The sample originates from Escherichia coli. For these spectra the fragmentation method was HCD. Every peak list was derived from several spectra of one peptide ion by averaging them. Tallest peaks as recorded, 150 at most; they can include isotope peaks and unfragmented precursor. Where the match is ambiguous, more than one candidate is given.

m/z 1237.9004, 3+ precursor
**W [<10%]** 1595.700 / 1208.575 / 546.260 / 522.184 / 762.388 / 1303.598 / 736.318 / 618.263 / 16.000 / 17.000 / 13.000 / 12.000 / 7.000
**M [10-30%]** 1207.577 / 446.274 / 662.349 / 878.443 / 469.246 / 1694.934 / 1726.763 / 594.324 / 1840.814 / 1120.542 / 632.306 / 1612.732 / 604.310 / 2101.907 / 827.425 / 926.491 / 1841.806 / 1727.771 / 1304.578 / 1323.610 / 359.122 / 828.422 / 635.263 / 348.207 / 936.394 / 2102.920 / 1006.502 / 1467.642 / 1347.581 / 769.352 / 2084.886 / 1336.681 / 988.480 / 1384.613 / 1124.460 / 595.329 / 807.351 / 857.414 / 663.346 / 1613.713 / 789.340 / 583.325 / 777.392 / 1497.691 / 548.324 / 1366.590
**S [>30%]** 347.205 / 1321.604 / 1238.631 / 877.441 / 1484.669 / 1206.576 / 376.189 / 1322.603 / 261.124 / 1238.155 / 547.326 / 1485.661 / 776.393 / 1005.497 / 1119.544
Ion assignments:
  347.21 y3
  348.21 y3 iso1
  359.12 internal-DDGA
  446.27 y4
  522.18 b5
  547.33 y5
  548.32 y5 iso1
  635.26 b6
  662.35 y6
  663.35 y6 iso1
  736.32 b7
  776.39 y7
  777.39 y7 iso1
  789.34 b8-H2O
  807.35 b8
  877.44 y8
  878.44 y8 iso1
  936.39 b9
  988.48 y9-NH3
  1005.50 y9
  1006.50 y9 iso1
  1119.54 y10
  1120.54 y10 iso1
  1124.46 b11
  1206.58 y11
  1207.58 y11 iso1
  1208.58 y11 iso2
  1303.60 y12-H2O
  1304.58 y12-NH3
  1321.60 y12
  1322.60 y12 iso1
  1323.61 y12 iso2
  1384.61 b13
  1467.64 y13-NH3
  1484.67 y13
  1485.66 y13 iso1
  1497.69 b14
  1595.70 y14-NH3
  1612.73 y14
  1613.71 y14 iso1
  1726.76 y15
  1727.77 y15 iso1
  1840.81 y16
  1841.81 y16 iso1
  2084.89 y18-NH3
  2101.91 y18
  2102.92 y18 iso1
Best hit: YDDGALTAEMGLFLINFNNQYDSNQTNDTVTAR, probability 99%
Formula: C159H239N43O58S
Theoretical neutral mass: 3710.6795 Da
Bonds covered: 23 of 32
Protein match: Fe(3+) dicitrate transport protein FecA (fecA, P13036)
Residues: 579-611
Taxon: Escherichia coli